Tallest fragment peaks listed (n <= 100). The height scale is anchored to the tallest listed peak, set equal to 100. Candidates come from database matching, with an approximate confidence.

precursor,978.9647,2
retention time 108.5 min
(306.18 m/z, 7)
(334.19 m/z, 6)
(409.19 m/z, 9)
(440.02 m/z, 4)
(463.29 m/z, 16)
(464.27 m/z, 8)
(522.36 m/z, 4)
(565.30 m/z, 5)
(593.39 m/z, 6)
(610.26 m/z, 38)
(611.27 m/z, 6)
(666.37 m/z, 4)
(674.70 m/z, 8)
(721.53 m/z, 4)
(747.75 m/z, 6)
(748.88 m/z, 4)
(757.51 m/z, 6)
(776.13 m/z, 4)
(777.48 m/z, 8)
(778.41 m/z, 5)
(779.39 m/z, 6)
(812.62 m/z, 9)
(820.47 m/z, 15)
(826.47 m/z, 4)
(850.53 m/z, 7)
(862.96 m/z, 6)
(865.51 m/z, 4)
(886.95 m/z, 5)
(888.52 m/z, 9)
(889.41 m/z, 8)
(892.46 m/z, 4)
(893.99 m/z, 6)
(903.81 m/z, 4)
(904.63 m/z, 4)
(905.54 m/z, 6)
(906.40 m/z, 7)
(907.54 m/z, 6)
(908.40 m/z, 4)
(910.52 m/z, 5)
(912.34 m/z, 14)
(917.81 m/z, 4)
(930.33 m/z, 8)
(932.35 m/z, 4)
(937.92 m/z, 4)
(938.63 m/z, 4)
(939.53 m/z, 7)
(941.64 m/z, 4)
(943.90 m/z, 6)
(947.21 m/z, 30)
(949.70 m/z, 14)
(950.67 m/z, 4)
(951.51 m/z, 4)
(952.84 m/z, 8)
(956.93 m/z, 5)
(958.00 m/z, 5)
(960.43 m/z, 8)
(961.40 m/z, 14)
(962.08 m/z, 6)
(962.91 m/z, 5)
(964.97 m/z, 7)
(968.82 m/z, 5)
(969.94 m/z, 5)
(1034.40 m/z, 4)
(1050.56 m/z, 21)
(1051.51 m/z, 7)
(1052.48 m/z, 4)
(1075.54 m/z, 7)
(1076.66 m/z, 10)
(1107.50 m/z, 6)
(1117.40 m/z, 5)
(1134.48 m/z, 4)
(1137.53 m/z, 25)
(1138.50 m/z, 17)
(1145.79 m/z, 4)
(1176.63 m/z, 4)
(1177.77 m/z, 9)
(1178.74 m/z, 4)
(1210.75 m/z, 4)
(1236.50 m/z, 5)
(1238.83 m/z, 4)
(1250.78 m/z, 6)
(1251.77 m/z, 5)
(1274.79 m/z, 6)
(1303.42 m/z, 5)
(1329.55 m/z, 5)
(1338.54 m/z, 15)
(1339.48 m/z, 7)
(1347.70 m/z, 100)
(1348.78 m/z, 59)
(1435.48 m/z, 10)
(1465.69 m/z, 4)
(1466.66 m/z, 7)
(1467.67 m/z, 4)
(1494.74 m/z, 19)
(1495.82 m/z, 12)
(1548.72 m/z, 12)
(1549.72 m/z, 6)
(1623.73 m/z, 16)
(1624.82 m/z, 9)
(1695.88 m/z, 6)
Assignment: [Carbamidomethyl]-IYEM[Oxidation]PLSAEEQALFDK
Conf.: probable, 90%
Lower-ranked matches: -
Chemical formula: C87H133N19O30S
Monoisotopic mass: 1955.9186 Da
Source protein: L-lactate dehydrogenase 2 (ldh2, A6QK89)
Organism: Staphylococcus aureus
Observed mass: 1955.915 Da
Order taken from the database: P5-L6, A8-E9, D15-K16
Fragment assignments: 1347.70 y12+, 1348.78 y12+ M+1, 610.26 b4+, 1137.53 y10+, 1050.56 y9+, 1494.74 y13+, 1138.50 y10+ M+1, 1623.73 y14+, 463.29 b3+, 820.47 b6+, 961.40 y8-H2O+ or b8-NH3+, 1495.82 y13+ M+1, 1548.72 b13+, 812.62 y14++, 409.19 y3+, 1624.82 y14+ M+1, 960.43 b8-H2O+, 674.70 y12++, 850.53 y7+, 1051.51 y9+ M+1, 306.18 a2+, 611.27 b4+ M+1, 893.99 y15++, 334.19 b2+, 1695.88 b14+, 593.39 y5+, 1107.50 b9+, 1549.72 b13+ M+1, 1236.50 b10+, 522.36 y4+, 721.53 y6+

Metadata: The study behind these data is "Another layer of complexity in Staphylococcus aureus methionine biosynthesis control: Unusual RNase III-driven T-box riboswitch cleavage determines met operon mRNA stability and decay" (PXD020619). The sample comes from Staphylococcus aureus subsp. aureus str. Newman. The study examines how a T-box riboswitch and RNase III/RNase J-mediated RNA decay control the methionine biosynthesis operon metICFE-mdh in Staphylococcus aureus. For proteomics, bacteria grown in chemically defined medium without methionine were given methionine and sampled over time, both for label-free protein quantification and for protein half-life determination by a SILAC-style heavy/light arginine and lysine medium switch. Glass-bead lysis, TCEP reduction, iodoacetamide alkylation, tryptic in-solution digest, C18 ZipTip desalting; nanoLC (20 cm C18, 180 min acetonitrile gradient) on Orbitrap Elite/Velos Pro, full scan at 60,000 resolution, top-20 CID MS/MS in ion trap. Sample conditions: strain: Newman; material: cells; medium: chemically defined medium without methionine; treatment: methionine addition after methionine deprivation; dose: 10 mM methionine; time: 60 min after methionine addition; method: Orbitrap Elite, label-free. The protease used was trypsin. The method of fragmentation was CID. Fragment tolerance: 0.5 m/z.